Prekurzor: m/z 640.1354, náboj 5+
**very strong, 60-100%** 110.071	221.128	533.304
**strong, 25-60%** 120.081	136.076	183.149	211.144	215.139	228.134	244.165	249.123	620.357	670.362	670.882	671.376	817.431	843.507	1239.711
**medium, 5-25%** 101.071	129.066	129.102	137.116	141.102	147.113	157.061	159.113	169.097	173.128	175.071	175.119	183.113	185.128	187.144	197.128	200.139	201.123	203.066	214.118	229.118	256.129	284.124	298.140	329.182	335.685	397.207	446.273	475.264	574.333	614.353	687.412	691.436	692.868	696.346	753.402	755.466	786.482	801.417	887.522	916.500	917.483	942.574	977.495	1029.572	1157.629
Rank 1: N[Deamidated]SVQSSERPLFLVHPIEGSTTVFHSLASR
How sure: 90%
PTMs: deamidation on N1 | Elemental formula: C141H222N40O45 | Intensity explained: 34% | Backbone bonds with an ion: 9 of 28 | Organism: Homo sapiens | Neutral mass: 3195.641 Da | Order not shown by the fragments: N1-S2, V3-H14, P15-I16, E17-T21, L26-S28
Annotation: 175.119: y1, 446.273: y4, 533.304: y5, 670.362: y6, 335.685: y6 2+, 817.431: y7, 916.500: y8, 696.346: y13 2+, 801.417: y15 2+, 203.066: b2, 284.124: b3-H2O, 175.071: a2, 397.207: int. PIEG, 101.071: imm. Q, 110.071: imm. H, 120.081: imm. F

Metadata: Organism(s): Homo sapiens. Recorded for this sample: material: breast tumour tissue (FFPE) spiked with super-SILAC mix. Fragmentation type: HCD.